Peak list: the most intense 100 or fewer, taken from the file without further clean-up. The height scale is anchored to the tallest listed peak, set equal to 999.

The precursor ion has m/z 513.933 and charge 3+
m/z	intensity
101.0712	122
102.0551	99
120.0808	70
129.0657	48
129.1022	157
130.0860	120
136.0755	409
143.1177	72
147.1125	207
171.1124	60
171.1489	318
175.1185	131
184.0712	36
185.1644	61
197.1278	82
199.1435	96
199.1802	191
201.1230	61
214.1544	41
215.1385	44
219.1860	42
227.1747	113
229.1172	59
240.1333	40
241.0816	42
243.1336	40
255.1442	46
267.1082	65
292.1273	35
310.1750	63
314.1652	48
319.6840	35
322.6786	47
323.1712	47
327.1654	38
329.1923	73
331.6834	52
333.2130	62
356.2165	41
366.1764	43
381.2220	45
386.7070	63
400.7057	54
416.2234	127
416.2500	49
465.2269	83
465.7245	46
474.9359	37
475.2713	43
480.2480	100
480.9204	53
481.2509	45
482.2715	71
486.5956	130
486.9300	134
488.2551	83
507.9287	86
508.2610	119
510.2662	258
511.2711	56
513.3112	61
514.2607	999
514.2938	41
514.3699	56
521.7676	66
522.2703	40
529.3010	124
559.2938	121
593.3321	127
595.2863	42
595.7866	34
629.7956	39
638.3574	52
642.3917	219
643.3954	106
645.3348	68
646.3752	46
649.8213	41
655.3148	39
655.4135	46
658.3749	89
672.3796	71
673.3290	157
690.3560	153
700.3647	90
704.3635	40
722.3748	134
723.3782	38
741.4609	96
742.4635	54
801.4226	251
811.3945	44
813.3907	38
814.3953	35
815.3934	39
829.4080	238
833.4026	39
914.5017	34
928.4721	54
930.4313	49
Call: QLREYQELM[+15.9949]SVK [0.99]
PTMs: oxidation on M9
Formula: C66H110N18O22S
Theoretical neutral mass: 1538.7763 Da
Bonds covered: 7 of 11
Protein: Keratin, type II cytoskeletal 7 (KRT7, P08729)
Observed mass: 1538.777 Da
Order not shown by the fragments: Q1-L2, R3-Y5, S10-V11
Assigned peaks: 101.0712 -> a1, 102.0551 -> immonium E, 129.1022 -> y1-18, 130.0860 -> y1-17, 136.0755 -> immonium Y, 147.1125 -> y1, 214.1544 -> a2, 255.1442 -> b4-18^2, 333.2130 -> y3, 381.2220 -> b3-17, 400.7057 -> b6-18^2, 416.2500 -> y4-64, 465.2269 -> b7-18^2, 465.7245 -> b7-18^2 13C, 480.2480 -> y4, 481.2509 -> y4 13C, 507.9287 -> precursor-18^3, 508.2610 -> precursor-17^3, 510.2662 -> b4-17, 511.2711 -> b4-17 13C, 521.7676 -> b8-18^2, 522.2703 -> b8-18^2 13C, 593.3321 -> y5, 595.2863 -> b9-18^2, 595.7866 -> b9-18^2 13C, 649.8213 -> y10^2, 658.3749 -> y6-64, 673.3290 -> b5-17, 690.3560 -> b5, 704.3635 -> y6-18, 722.3748 -> y6, 723.3782 -> y6 13C, 833.4026 -> y7-17, 930.4313 -> b7-17

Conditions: The sample comes from Homo sapiens. Sample details: material: lung tissue, laser capture microdissected; clinical group: non-fibrotic control. The proteins had been digested by trypsin. Instrument used: Q Exactive HF. Fragmentation used: HCD.